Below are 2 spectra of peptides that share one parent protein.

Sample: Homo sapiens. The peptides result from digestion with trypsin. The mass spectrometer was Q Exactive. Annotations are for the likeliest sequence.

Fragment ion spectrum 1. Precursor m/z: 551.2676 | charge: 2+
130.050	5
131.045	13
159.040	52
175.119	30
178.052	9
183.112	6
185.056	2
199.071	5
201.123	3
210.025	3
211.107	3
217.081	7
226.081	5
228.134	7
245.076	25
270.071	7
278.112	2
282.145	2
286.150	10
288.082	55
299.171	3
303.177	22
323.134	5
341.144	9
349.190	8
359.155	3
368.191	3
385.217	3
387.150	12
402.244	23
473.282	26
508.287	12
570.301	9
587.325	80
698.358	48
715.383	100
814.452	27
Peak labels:
mz,ion
175.119,y1
303.177,y2
402.244,y3
473.282,y4
587.325,y5
715.383,y6
814.452,y7
159.040,b1
288.082,b2
387.150,b3
286.150,y2-17
385.217,y3-17
570.301,y5-17
698.358,y6-17
270.071,b2-18
131.045,a1
359.155,a3
228.134,int(VQ)
299.171,int(AVQ)
Candidate: [Carbamyl]-DEVQNAVQR (probable)

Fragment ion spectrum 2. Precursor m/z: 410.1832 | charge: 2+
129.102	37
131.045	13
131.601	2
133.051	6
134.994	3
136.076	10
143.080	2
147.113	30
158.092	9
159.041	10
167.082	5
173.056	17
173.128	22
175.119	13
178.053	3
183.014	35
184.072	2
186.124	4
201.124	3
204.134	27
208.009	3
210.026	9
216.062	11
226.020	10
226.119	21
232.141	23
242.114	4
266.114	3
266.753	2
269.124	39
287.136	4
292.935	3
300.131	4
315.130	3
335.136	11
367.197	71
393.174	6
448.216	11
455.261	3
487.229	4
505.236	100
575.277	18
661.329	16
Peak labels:
mz,ion
175.119,y1
232.141,y2
448.216,y4
505.236,y5
661.329,y7
159.041,b1
216.062,b2
315.130,b3
158.092,y1-17
487.229,y5-18
131.045,a1
287.136,a3
Candidate: [Carbamyl]-DGVGSEGR (probable)

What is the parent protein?
Collagen alpha-3(VI) chain (COL6A3, P12111).